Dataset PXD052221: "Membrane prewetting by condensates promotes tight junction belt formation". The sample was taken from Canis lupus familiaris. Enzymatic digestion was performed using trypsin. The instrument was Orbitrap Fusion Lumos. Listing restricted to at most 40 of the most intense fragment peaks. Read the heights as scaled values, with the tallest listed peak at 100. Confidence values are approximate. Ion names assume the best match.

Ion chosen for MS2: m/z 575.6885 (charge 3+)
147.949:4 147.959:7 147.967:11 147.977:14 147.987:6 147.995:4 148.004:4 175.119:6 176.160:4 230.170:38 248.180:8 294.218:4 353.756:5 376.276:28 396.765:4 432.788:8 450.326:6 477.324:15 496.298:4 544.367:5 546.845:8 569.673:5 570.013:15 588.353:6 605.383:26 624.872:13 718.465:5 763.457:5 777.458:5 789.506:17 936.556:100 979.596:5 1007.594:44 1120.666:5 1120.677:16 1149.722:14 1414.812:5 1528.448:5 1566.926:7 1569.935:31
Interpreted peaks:
y(1)	376.28
y(2)	477.32
y(3)	605.38
y(4)	718.47
y(5)	789.51
b(1)^2	294.22
b(4)	936.56
b(5)	1007.59
b(6)	1120.68
b(7)^2	624.87
y(3)-NH3	588.35
a(5)	979.60
precursor-NH3^3	570.01
cleaved tag	230.17
Possible sequences: {"(tmt)-K(tmt)FSDAIQTK(tmt)": "almost certain, 99%"}
Modified residues: a TMT 6/10/11-plex tag on the N-terminus, a TMT 6/10/11-plex tag on K1 and a TMT 6/10/11-plex tag on K9; Theoretical neutral mass: 1724.0441 Da; Bonds covered: 6 of 8; Precursor neutral mass: 1724.044 Da; Order not shown by the fragments: F2-D4